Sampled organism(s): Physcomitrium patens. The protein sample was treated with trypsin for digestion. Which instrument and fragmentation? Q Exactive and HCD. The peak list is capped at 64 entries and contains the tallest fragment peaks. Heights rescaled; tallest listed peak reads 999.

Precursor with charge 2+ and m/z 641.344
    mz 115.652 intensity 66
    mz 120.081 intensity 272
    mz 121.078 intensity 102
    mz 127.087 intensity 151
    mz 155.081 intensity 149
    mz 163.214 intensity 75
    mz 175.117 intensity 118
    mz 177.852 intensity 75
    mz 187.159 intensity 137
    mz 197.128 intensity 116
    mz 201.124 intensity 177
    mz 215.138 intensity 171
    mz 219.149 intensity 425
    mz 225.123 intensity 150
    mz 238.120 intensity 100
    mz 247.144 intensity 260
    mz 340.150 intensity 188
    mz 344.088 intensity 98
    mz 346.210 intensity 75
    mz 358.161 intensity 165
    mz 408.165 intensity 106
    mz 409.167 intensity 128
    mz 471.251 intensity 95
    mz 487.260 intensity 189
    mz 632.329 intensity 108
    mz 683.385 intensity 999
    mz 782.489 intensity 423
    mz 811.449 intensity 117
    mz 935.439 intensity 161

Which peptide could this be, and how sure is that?
ELDIQPVPSQR
Confidence: confident

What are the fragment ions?
y1 at 175.117; internal-PV at 197.128; a2 at 215.138; b2-H2O at 225.123; b3-H2O at 340.150; b3 at 358.161; b4 at 471.251; y4 at 487.260; parent-H2O++ at 632.329; y6 at 683.385; y7 at 811.449

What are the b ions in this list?
b3 and b4.